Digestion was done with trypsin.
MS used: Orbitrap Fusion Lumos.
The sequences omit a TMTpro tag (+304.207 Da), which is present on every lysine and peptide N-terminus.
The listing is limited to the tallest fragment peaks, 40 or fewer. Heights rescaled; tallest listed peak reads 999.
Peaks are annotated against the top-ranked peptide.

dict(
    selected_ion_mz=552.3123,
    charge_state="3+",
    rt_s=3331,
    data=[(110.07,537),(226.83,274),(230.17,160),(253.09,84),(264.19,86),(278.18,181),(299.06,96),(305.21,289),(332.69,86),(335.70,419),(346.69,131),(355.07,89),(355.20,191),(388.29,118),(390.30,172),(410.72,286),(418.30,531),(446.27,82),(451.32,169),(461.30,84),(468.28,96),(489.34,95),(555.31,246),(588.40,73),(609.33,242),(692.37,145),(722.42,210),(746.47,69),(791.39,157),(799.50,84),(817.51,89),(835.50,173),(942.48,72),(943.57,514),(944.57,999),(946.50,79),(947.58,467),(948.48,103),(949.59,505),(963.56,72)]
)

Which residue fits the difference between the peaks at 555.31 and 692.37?
The gap equals 137.06 and corresponds to histidine (H), which has a residue mass of 137.06.

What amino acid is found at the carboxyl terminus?
It is arginine (R).

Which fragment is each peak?
y4 (446.27), y5 +Y (609.33), y6 +L (722.42), y7 +L (835.50), y8 +Q (963.56), b1 +Y (468.28), b2 +S (555.31), b3 +H (692.37), b3(2+) (346.69), b4(2+) +Q (410.72), immonium H (110.07), cleaved tag (305.21)

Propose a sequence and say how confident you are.
YSHQLLYATVR 99%

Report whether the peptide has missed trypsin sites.
Count: 0.

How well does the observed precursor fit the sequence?
That is an error of -0.8 ppm, since the calculated m/z is 552.3127.

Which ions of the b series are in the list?
b1, b2, b3 and b4.